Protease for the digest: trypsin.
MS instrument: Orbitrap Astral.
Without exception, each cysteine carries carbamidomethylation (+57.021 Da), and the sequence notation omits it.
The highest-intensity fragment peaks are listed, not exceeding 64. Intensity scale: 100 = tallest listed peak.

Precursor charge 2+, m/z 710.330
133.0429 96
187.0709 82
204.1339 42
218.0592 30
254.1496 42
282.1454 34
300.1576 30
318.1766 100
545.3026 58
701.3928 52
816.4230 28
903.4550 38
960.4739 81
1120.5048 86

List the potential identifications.
EGICGSDGVNINGK (confident)

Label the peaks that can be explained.
133.04 is Imm-C(cam); 187.07 is b2; 204.13 is y2; 218.06 is internal-CG; 282.15 is b3-H2O; 300.16 is b3; 318.18 is y3; 545.30 is y5; 701.39 is y7; 816.42 is y8; 903.46 is y9; 960.47 is y10; 1120.50 is y11

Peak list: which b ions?
b2 and b3.

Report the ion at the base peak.
The peak at m/z 318.1766 is assigned to y3, which represents the last 3 residues (NGK), charge 1+.

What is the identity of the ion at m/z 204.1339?
The identity of the m/z 204.1339 peak is y2: the last 2 residues (GK), charge 1+.

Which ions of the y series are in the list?
y2, y3, y5, y7, y8, y9, y10 and y11.